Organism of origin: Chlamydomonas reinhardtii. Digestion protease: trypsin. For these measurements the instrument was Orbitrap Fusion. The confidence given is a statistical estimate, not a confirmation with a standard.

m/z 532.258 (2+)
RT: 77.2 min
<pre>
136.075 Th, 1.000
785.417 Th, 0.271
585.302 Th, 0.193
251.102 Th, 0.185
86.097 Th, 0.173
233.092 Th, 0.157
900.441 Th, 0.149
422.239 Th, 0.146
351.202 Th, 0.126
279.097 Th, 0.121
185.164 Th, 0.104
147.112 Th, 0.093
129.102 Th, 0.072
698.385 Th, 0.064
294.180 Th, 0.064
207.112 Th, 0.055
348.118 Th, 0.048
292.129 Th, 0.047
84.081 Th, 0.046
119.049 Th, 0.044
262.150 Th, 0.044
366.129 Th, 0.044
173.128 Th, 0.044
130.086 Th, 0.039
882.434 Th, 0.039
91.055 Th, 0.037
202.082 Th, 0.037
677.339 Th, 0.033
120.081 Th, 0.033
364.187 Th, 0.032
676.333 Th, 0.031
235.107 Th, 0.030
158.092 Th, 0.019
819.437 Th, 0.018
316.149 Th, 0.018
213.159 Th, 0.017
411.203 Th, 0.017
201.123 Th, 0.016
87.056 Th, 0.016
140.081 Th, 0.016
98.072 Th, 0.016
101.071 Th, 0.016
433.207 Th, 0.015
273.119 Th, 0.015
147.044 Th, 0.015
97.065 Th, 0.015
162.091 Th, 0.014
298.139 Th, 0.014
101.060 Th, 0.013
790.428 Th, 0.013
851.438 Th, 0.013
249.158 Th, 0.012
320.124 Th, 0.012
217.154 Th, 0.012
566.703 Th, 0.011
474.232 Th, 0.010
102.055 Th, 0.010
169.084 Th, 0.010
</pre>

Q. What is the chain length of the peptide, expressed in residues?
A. A total of 9 residues.

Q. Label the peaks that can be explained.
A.
147.112	y1
294.180	y2
351.202	y3
422.239	y4
585.302	y5
698.385	y6
785.417	y7
900.441	y8
279.097	b2
366.129	b3
129.102	y1-18
130.086	y1-17
882.434	y8-18
348.118	b3-18
251.102	a2
173.128	SL-28 internal
201.123	SL internal
207.112	YA-28 internal
235.107	YA internal
292.129	YAG internal
298.139	DSL-18 internal
316.149	DSL internal
364.187	SLY internal
84.081	imm. K-17
86.097	imm. L/I
120.081	imm. F
136.075	imm. Y

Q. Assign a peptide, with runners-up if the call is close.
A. YDSLYAGFK (very strong, 99%)

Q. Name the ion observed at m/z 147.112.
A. Assignment for m/z 147.112: y1, i.e. the last residue (K), charge 1+.

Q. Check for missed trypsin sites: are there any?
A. None were missed.

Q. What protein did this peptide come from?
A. Sulfatase N-terminal domain-containing protein (CHLRE_04g226550v5, A0A2K3DUP3), residues 693 to 701; number of other genes with the same peptide: 1.